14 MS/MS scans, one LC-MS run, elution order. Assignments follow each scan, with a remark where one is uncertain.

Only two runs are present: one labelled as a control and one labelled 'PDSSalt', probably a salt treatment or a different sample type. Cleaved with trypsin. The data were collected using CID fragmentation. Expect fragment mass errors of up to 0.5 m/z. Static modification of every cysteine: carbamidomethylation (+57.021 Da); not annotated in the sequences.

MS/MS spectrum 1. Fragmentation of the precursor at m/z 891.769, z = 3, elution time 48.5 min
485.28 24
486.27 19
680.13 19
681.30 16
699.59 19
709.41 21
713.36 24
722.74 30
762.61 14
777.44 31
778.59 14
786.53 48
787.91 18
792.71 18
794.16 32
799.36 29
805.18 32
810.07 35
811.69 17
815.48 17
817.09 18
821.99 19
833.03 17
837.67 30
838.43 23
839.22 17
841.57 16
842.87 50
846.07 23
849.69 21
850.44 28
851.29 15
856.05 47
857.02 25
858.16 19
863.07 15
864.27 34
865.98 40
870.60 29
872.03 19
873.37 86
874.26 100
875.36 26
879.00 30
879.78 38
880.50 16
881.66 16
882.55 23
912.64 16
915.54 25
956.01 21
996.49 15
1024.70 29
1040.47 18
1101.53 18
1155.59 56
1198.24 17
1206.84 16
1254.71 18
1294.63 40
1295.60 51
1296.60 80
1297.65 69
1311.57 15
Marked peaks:
  915.54 y9+
  1101.53 y11+
  856.05 y16++
  912.64 y17++
  956.01 y18++
  1024.70 y19++
  1206.84 y22++
  786.53 b13++
  879.78 b15++
  870.60 b15-H2O++
  722.74 y14++ or b12++
  842.87 b23+++ or y23+++
What it could be:
1) FINSYHSLEHNTQGEPDSVVSLAK isolated at M+1 (prob. 0.65)
2) something else (prob. 0.35)

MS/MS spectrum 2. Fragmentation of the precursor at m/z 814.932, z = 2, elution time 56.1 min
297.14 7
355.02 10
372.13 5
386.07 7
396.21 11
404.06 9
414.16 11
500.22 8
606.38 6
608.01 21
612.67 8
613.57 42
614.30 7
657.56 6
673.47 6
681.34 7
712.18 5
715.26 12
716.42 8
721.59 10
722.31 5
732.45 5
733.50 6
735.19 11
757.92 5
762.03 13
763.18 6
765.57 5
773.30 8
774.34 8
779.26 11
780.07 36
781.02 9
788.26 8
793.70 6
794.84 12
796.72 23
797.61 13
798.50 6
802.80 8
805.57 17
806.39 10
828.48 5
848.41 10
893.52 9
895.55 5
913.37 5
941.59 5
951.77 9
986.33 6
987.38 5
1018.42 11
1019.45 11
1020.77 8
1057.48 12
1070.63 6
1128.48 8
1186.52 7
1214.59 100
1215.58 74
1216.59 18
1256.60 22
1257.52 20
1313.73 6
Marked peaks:
  735.19 y7+
  848.41 y8+
  1018.42 y10+
  1214.59 y12+
  608.01 y12++
  1313.73 y13+
  721.59 y15++
  414.16 b5+
  893.52 b10+
  762.03 y16-H2O++
  297.14 b4-H2O+
  396.21 b5-H2O+
  805.57 parent-H2O++
  1215.58 y12+ 13C
What it could be:
1) SVGAVPVGILGEDEGTK isolated at M+1 (prob. 0.75)
2) something else (prob. 0.25)

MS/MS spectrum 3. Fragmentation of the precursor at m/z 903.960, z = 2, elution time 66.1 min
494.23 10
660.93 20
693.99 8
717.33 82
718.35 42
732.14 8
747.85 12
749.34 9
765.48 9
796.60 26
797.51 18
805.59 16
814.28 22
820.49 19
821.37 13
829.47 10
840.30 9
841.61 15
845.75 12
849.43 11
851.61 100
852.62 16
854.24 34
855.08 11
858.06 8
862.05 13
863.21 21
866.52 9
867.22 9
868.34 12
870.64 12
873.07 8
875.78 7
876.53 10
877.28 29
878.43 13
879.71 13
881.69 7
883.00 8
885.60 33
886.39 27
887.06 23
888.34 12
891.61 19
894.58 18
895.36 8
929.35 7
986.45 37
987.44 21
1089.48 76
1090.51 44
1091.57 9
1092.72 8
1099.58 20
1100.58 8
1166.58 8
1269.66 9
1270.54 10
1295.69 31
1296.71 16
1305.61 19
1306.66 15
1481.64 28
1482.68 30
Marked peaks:
  717.33 y5+
  929.35 y7+
  986.45 y8+
  1099.58 y9+
  1269.66 y11+
  1481.64 y13+
  805.59 y14++
  854.24 y15++
  820.49 b8+
  877.28 b9+
  1089.48 b11+
  814.28 y6-H2O+
  894.58 parent-H2O++
  718.35 y5+ 13C
  821.37 b8+ 13C
  878.43 b9+ 13C
  987.44 y8+ 13C
  1090.51 b11+ 13C
  1100.58 y9+ 13C
  1482.68 y13+ 13C
What it could be:
1) VPQPDGIIGPDPYYFK isolated at M+1 (prob. 0.99)
Calculated mass: 1804.9036 Da | Matched intensity: 45% | Residues the ladder does not order: P4-D5, G6-I7, P10-D11, P12-K16

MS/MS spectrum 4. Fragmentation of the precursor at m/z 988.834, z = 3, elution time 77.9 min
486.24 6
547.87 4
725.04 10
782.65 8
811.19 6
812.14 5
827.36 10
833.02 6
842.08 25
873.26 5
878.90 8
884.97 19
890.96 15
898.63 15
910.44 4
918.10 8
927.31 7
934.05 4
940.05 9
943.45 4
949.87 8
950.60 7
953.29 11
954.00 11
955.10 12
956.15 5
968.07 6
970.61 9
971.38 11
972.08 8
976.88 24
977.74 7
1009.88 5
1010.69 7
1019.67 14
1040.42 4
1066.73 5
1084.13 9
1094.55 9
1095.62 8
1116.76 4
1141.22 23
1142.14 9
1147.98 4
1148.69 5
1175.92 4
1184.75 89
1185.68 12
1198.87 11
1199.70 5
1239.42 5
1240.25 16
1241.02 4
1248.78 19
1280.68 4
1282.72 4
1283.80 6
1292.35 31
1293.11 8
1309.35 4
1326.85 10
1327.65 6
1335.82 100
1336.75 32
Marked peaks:
  486.24 y4+
  827.36 y7+
  1094.55 y10+
  547.87 y10++
  725.04 y13++
  782.65 y14++
  811.19 y15++
  918.10 y17++
  1066.73 y20++
  1198.87 y22++
  1019.67 b19++
  1040.42 b9-H2O+
What it could be:
1) ESSTYTYLLADVGDPEKPAVLIDPVDR isolated at M+1 (prob. 0.90)
Calculated mass: 2962.4811 Da | Matched intensity: 12% | Residues the ladder does not order: E1-Y5, T6-Y7, L8-A10, D11-V12, P15-K17, P18-A19, L21-D23, P24-R27

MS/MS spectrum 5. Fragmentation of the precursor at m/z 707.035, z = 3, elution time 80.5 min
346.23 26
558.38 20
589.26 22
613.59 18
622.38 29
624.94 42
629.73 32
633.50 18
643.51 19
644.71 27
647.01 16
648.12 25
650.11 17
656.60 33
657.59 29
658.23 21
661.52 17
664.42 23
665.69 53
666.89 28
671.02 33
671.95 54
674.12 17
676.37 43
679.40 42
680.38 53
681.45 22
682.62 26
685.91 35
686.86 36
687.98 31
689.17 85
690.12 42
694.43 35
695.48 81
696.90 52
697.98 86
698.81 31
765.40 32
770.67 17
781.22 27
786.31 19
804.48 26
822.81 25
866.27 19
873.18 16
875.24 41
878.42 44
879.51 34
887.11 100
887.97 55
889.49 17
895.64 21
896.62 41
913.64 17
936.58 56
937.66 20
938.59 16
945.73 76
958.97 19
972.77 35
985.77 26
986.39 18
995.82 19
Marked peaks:
  589.26 y4+
  676.37 y5+
  804.48 y6+
  875.24 y7+
  887.11 y15++
  936.58 y16++
  346.23 b3+
  889.49 b8+
  558.38 b10++
  622.38 b11++
  765.40 b14++
  822.81 b15++
  972.77 b17++
  786.31 y6-H2O+
  986.39 y8-NH3+
  658.23 b12++ or y5-H2O+
What it could be:
1) VFVPTDTELLQAQSDLWR isolated at M+1 (prob. 0.99)
Calculated mass: 2117.0793 Da | Matched intensity: 25% | Residues the ladder does not order: V1-F2, P4-E8, L16-W17

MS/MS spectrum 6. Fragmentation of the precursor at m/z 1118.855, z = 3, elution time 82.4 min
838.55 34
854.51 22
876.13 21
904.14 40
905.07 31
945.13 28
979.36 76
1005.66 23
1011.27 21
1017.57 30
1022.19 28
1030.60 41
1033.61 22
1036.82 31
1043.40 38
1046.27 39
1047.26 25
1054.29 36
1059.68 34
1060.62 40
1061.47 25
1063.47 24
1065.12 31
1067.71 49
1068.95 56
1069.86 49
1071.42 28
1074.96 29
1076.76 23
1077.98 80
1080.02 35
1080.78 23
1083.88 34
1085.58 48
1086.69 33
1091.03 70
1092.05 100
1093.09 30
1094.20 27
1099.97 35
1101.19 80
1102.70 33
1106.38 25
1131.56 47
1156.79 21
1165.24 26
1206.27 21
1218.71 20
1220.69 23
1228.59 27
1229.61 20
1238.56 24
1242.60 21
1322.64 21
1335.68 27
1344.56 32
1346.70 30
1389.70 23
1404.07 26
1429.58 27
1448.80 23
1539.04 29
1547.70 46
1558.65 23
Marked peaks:
  1131.56 y9+
  1218.71 y10+
  1448.80 y12+
  1547.70 y13+
  1022.19 y18++
  1099.97 y19++
  854.51 b16++
  904.14 b17++
  1068.95 b20++
  1346.70 b25++
What it could be:
1) NYSSTDGEDDARPLADVVETSPQMLLECLK isolated at M+1 (prob. 0.75)
2) something else (prob. 0.25)

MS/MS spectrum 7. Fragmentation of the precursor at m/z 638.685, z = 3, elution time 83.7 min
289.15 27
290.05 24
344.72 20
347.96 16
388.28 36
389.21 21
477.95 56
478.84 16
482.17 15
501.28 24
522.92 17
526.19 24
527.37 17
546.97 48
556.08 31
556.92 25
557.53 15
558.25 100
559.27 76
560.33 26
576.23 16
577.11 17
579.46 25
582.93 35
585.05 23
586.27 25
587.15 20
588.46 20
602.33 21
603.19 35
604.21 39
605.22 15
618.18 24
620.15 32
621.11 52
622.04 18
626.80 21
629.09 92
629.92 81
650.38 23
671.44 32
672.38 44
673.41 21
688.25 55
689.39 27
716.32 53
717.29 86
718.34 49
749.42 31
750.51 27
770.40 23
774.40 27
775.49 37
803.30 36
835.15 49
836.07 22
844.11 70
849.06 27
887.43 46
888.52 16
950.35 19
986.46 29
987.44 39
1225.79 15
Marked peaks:
  688.25 y6+
  344.72 y6++
  803.30 y7+
  950.35 y8+
  526.19 y9++
  582.93 y10++
  844.11 y15++
  650.38 b6+
  749.42 b7+
  482.17 b9++
  556.08 b10++
  1225.79 b11+
  546.97 b10-H2O++
  689.39 y6+ 13C
What it could be:
1) ILPNIVVLTFDPDSDVR isolated at M+1 (prob. 0.99)
Calculated mass: 1912.0306 Da | Matched intensity: 21% | Residues the ladder does not order: P3-V6, P12-R17

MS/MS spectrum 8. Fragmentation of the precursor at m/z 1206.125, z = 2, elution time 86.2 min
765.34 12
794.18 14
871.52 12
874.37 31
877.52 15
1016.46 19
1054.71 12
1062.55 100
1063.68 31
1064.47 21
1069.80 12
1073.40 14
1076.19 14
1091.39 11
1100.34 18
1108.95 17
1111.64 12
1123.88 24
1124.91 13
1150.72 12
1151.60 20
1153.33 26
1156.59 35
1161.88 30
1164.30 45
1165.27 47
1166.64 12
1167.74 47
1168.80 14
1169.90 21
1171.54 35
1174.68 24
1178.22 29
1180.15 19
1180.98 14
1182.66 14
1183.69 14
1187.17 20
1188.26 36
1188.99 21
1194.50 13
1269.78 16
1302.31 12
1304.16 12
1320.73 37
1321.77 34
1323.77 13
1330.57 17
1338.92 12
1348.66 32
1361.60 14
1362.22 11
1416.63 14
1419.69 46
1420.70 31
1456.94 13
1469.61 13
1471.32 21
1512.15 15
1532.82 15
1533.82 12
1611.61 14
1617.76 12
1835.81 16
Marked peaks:
  765.34 y7+
  1062.55 y10+
  1320.73 y12+
  1419.69 y13+
  1532.82 y14+
  1348.66 b12+
  1330.57 b12-H2O+
  1063.68 y10+ 13C
  1321.77 y12+ 13C
  1420.70 y13+ 13C
  1533.82 y14+ 13C
What it could be:
1) FTTLLNTSLVEEPVTAFGDDLK isolated at M+1 (prob. 0.60)
2) something else (prob. 0.40)

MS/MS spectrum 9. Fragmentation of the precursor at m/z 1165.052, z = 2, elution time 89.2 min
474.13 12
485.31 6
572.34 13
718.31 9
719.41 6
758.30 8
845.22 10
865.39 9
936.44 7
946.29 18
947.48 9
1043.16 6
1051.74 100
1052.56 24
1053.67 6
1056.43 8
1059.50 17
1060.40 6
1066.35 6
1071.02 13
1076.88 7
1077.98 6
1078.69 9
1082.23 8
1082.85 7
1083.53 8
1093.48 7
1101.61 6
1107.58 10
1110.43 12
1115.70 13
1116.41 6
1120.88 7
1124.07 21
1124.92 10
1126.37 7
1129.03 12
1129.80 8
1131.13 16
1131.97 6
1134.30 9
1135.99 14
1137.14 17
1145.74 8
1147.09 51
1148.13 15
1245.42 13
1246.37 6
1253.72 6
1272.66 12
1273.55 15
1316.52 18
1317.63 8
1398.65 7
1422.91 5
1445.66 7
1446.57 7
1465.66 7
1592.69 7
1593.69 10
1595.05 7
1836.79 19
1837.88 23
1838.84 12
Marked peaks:
  485.31 y3+
  572.34 y4+
  758.30 y5+
  845.22 y6+
  946.29 y7+
  1059.50 y8+
  1245.42 y10+
  1316.52 y11+
  1445.66 y12+
  1592.69 y13+
  1836.79 y15+
  1051.74 y18++
  1083.53 b10+
  474.13 b5-H2O+
  718.31 b7-H2O+
  865.39 b8-H2O+
  1066.35 b10-NH3+
  1465.66 b14-H2O+
  719.41 b7-H2O+ 13C
  947.48 y7+ 13C
  1060.40 y8+ 13C
  1246.37 y10+ 13C
  1317.63 y11+ 13C
  1446.57 y12+ 13C
  1837.88 y15+ 13C
What it could be:
1) EPPPAPFFEAGELTSWSFYR isolated at M+1 (prob. 0.99)
Calculated mass: 2327.0899 Da | Matched intensity: 45% | Residues the ladder does not order: E1-P2, P3-A5, P6-F7, G11-E12, F18-R20

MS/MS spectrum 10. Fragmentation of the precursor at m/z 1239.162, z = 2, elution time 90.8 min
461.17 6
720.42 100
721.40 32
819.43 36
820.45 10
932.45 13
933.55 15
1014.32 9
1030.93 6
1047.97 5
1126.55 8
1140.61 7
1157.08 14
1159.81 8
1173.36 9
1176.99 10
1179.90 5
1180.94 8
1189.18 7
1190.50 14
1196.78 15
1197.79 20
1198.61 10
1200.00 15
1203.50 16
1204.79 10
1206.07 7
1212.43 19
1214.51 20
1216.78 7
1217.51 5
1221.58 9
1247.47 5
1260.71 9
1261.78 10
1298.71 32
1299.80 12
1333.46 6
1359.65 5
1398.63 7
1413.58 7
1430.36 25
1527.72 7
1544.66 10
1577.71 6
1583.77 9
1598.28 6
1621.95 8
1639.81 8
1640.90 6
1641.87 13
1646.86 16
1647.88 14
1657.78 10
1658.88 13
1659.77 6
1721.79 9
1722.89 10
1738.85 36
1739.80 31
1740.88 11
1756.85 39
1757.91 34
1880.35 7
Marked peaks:
  720.42 y6+
  819.43 y7+
  932.45 y8+
  1159.81 y10+
  1260.71 y11+
  1359.65 y12+
  1646.86 y15+
  1030.93 y19++
  1544.66 b15+
  1657.78 b16+
  1756.85 b17+
  1413.58 b14-H2O+
  1527.72 b15-NH3+
  1639.81 b16-H2O+
  1738.85 b17-H2O+
  721.40 y6+ 13C
  820.45 y7+ 13C
  1647.88 y15+ 13C
  1739.80 b17-H2O+ 13C
  1757.91 b17+ 13C
What it could be:
1) SLTNDVTVADTVTNIIVPTFDIK isolated at M+1 (prob. 0.90)
Calculated mass: 2475.3108 Da | Matched intensity: 48% | Residues the ladder does not order: S1-N4, D5-V8, A9-T11, N14-I15, P18-K23

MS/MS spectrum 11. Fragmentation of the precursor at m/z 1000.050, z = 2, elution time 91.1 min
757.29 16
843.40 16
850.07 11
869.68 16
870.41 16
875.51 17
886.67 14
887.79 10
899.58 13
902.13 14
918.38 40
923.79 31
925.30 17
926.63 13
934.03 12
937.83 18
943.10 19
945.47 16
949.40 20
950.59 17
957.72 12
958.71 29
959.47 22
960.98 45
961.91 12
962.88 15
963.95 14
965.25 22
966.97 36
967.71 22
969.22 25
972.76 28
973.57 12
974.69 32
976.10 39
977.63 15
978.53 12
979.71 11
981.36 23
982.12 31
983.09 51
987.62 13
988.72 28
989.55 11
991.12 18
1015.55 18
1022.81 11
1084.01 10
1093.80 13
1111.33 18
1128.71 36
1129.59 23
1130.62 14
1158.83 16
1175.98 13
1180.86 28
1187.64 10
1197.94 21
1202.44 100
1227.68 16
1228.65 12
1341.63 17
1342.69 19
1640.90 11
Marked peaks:
  757.29 y6+
  886.67 y7+
  1015.55 y8+
  1128.71 y9+
  1227.68 y10+
  1341.63 y11+
  1640.90 y14+
  943.10 y16++
  870.41 b8+
  887.79 y7+ 13C
  1129.59 y9+ 13C
  1228.65 y10+ 13C
What it could be:
1) LPFGEINVLEENLELIR isolated at M+1 (prob. 0.99)
Calculated mass: 1997.0833 Da | Matched intensity: 16% | Residues the ladder does not order: P2-F3, G4-I6, N12-R17

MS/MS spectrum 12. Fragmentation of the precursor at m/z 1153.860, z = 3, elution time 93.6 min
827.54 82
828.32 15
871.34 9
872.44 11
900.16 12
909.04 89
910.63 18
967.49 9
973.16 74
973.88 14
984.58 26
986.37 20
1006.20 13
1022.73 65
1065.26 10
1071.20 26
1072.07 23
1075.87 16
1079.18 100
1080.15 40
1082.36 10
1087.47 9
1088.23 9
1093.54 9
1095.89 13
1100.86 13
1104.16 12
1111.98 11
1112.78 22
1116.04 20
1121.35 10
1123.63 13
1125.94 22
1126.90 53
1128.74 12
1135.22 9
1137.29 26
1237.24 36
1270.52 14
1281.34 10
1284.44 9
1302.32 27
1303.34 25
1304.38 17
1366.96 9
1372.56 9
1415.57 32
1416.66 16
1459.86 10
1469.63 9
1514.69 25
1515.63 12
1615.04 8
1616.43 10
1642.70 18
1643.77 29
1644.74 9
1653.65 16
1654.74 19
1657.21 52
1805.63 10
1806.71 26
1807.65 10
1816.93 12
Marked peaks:
  871.34 y7+
  984.58 y8+
  1653.65 y15+
  827.54 y15++
  1816.93 y16+
  909.04 y16++
  973.16 y17++
  1022.73 y18++
  1079.18 y19++
  1128.74 y20++
  1237.24 y22++
  1372.56 y25++
  1459.86 y27++
  986.37 b9+
  1302.32 b12+
  1415.57 b13+
  1514.69 b14+
  1642.70 b15+
  1805.63 b16+
  1657.21 b30++
  967.49 y8-NH3+
  1284.44 b12-H2O+
  1303.34 b12+ 13C
  1416.66 b13+ 13C
  1515.63 b14+ 13C
  1654.74 y15+ 13C
What it could be:
1) DFDYSSGDVCGVLVQYPGTEGEVLDYAEFVK isolated at M+1 (prob. 0.90)
Calculated mass: 3457.5548 Da | Matched intensity: 57% | Residues the ladder does not order: D1-Y4, G7-V9, C10-G11, P17-V23, D25-V30

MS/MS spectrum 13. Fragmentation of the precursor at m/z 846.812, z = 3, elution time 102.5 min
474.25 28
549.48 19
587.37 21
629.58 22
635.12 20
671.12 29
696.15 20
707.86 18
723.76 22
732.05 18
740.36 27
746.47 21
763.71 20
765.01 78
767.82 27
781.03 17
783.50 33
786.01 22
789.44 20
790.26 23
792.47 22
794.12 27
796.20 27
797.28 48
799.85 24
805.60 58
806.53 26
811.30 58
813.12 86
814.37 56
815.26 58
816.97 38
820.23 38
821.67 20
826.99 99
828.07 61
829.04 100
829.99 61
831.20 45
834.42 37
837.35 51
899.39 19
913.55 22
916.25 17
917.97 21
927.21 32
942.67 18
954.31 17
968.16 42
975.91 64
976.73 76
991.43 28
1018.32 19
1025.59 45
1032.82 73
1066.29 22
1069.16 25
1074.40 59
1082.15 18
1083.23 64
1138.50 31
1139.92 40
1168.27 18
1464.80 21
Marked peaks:
  474.25 y4+
  587.37 y5+
  814.37 y7+
  913.55 y8+
  1025.59 b10+
  813.12 b15++
  975.91 b18++
  1032.82 b19++
  1083.23 b20++
  635.12 b12++ or y11++
What it could be:
1) FPILVSLAALNEDQLVQVLTEPK isolated at M+1 (prob. 0.90)
Calculated mass: 2536.4152 Da | Matched intensity: 20% | Residues the ladder does not order: F1-L10, N11-L15, Q17-V18, E21-K23

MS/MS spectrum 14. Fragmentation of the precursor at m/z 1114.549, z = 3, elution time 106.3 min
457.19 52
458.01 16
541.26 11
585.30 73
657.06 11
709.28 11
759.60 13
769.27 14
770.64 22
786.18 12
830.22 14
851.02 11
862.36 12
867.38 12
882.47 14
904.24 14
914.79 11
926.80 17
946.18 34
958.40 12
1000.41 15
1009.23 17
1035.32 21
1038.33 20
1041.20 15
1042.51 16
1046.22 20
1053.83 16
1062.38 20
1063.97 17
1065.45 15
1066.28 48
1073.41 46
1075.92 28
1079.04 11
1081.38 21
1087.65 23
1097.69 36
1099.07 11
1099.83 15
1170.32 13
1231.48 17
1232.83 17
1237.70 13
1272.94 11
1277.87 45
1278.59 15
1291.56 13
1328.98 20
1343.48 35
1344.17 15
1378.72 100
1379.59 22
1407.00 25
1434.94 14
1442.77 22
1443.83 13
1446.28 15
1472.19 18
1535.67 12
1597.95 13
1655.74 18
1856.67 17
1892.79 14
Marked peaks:
  457.19 y4+
  585.30 y6+
  769.27 y8+
  882.47 y9+
  1063.97 y21++
  1278.59 y25++
  1655.74 b15+
  1378.72 b26++
  1407.00 b27++
  1442.77 b28++
  1597.95 y31-H2O++
  1277.87 b24-H2O++
  1099.83 y22++ or b21++
  1343.48 y13+ or b25++
  458.01 y4+ 13C
What it could be:
1) QIGDEEIDENALEQALSAAVTCTILAGAGPQR isolated at M+1 (prob. 0.90)
Calculated mass: 3339.6253 Da | Matched intensity: 36% | Residues the ladder does not order: Q1-I7, D8-A11, L12-A15, L16-T23, L25-A26, G29-R32